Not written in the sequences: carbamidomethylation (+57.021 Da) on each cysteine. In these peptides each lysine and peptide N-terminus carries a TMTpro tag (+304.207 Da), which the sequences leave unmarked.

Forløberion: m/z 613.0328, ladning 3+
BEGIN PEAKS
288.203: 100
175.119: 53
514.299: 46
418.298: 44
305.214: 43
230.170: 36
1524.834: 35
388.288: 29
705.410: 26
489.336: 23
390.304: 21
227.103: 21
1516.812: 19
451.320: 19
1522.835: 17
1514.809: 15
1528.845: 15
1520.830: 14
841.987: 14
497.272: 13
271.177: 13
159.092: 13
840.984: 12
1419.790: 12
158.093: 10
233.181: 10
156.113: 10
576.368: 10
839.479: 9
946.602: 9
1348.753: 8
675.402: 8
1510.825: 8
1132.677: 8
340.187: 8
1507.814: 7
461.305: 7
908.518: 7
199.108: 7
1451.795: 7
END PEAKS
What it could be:
#1 LASEWKPEIR (confidence 99%)
Modifications: only the fixed ones
Formula: C72[13C]14H139N17[15N]4O22
Calculated monoisotopic mass: 1836.0755 Da
Mass error: +0.6 ppm
Intensity explained: 62%
Protein: Neural cell adhesion molecule 1 (Ncam1, P13596)
Residues: 652-661
Observed mass: 1836.077 Da
Explained peaks: y1 = 175.119 | y2 = 288.203 | y4 = 514.299 | y5 = 946.602 | y6 = 1132.677 | y8 = 1348.753 | y9 = 1419.790 | b1 = 418.298 | b2 = 489.336 | b3 = 576.368 | b4 = 705.410 | y1-NH3 = 158.093 | y2-NH3 = 271.177 | y4-NH3 = 497.272 | a1 = 390.304 | int(PE-CO) = 199.108 | int(PE) = 227.103 | int(PEI) = 340.187 | W immonium = 159.092 | cleaved tag = 305.214

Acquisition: Organism: Rattus norvegicus. The sample: material: whole brain. The peptides come from proteins digested with trypsin. Instrument = Orbitrap Fusion; fragmentation = HCD.